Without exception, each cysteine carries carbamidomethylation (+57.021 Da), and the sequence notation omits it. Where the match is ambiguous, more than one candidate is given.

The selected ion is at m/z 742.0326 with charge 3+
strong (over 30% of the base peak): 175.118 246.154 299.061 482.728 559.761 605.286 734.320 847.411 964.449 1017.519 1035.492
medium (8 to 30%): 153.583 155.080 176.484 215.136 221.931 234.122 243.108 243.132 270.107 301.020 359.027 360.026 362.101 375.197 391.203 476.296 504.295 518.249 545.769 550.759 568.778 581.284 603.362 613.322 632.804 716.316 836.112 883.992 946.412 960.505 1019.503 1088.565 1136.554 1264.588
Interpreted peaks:
175.12  y(1) +R
246.15  y(2) +A
375.20  y(3) +E
605.29  y(5) +TE
734.32  y(6) +E
847.41  y(7) +I
960.51  y(8) +L
1017.52  y(9) +G
1088.57  y(10) +A
504.30  b(5)
603.36  b(6) +V
964.45  b(9) +MDD
482.73  b(9)++
1035.49  b(10) +A
518.25  b(10)++
1136.55  b(11) +T
568.78  b(11)++
1264.59  b(13) +AG
632.80  b(13)++
716.32  y(6)-H2O
559.76  b(11)-H2O++
476.30  a(5)
155.08  int. GP
243.13  int. IE
362.10  int. MDD
Peptide call: LGPHVVMDDATAGLIETEEAR 0.99
Elemental formula: C94H154N26O34S
Calculated monoisotopic mass: 2223.0841 Da
Intensity explained: 73%
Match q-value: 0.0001
Neutral mass: 2223.076 Da
Order taken from the database: L1-V5, M7-D9, T17-E18

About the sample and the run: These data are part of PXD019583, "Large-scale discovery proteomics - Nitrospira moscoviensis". The sample under study is from Nitrospira moscoviensis. Recorded for this sample: run type: fraction series; strain: M-1; genome: NZ_CP011801.1; material: cells; medium: NOB mineral salts medium with nitrite; setting: membrane bioreactor, steady state; extract: soluble protein fraction, high pH reversed-phase fractionated; fraction: high pH fraction 4. The protein sample was treated with trypsin for digestion. Spectrometer: Q Exactive.